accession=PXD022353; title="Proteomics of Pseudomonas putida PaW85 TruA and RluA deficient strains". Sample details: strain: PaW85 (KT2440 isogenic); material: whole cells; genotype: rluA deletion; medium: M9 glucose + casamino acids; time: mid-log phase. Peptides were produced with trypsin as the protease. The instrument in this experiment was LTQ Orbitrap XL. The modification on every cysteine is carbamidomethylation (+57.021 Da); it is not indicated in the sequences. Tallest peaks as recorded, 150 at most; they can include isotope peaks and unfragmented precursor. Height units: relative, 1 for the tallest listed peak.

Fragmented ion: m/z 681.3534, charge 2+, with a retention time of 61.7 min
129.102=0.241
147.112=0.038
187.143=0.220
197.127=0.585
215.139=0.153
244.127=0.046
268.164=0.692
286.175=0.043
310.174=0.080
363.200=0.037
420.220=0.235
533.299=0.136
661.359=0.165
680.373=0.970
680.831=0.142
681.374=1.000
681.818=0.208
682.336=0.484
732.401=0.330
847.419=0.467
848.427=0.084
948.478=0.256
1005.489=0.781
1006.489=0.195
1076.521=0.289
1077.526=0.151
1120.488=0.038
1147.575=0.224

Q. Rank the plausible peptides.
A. LTAAGTN[+0.9840]AQLGTSR
How sure: 99%

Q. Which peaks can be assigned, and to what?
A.
* 187.143 = a2+
* 197.127 = b2-H2O+
* 215.139 = b2+
* 244.127 = internal-TAA
* 268.164 = b3-H2O+
* 286.175 = b3+
* 363.200 = y3+
* 420.220 = y4+
* 533.299 = y5+
* 661.359 = y6+
* 732.401 = y7+
* 847.419 = y8+
* 848.427 = y8+ isotope
* 948.478 = y9+
* 1005.489 = y10+
* 1006.489 = y10+ isotope
* 1076.521 = y11+
* 1077.526 = y11+ isotope
* 1147.575 = y12+

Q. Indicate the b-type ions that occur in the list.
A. b2 and b3.

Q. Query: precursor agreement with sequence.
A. The error is -1.8 ppm, given a calculated m/z of 681.3546.